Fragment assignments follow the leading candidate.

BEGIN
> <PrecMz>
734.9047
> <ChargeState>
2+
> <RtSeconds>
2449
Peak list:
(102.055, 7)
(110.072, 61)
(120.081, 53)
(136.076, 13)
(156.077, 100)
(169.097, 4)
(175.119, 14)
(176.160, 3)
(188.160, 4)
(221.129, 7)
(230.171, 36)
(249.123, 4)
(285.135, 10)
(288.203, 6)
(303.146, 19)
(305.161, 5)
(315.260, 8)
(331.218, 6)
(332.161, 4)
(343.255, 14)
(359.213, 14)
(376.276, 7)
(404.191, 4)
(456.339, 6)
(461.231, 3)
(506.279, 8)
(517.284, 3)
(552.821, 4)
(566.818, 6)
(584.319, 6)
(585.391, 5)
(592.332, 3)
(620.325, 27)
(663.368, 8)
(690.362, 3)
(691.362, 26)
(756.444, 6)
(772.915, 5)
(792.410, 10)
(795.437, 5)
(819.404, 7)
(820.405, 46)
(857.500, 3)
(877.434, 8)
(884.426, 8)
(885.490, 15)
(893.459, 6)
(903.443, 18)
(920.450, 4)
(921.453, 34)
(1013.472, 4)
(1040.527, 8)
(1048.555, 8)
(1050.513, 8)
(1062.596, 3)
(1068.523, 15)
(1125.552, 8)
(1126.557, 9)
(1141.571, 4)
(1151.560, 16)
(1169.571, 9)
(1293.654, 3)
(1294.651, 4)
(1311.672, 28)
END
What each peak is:
y1 175.119
y4 584.319
y7 884.426
y8 1013.472
y9 1126.557
b1 343.255
b2 456.339
b5 756.444
b6 885.490
b7 1048.555
y2-17 305.161
a1 315.260
a6 857.500
E immonium 102.055
F immonium 120.081
Y immonium 136.076
tag ion 230.171
Rank 1: (+229.16)-LLEGNEYVFR, near certain, 99%
PTMs: a TMT 6/10/11-plex tag on the N-terminus
Elemental formula: C65[13C]4H106N15[15N]O19
Mass error: +1.6 ppm
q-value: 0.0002
Source protein: Titin (TTN, Q8WZ42)
Protein positions: 24710-24719
Organism: Homo sapiens
Precursor neutral mass: 1467.795 Da
Residues the ladder does not order: G4-N5, V8-F9

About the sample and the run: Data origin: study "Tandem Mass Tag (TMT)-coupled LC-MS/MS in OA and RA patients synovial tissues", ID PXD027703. The origin of the sample is Homo sapiens. Sample conditions: run type: fraction series; material: synovial tissue; mixed groups: rheumatoid arthritis pools and osteoarthritis pools; extract: high pH reversed-phase peptide fraction. Digested with trypsin. Tandem mass spectra were obtained on Q Exactive by means of HCD fragmentation.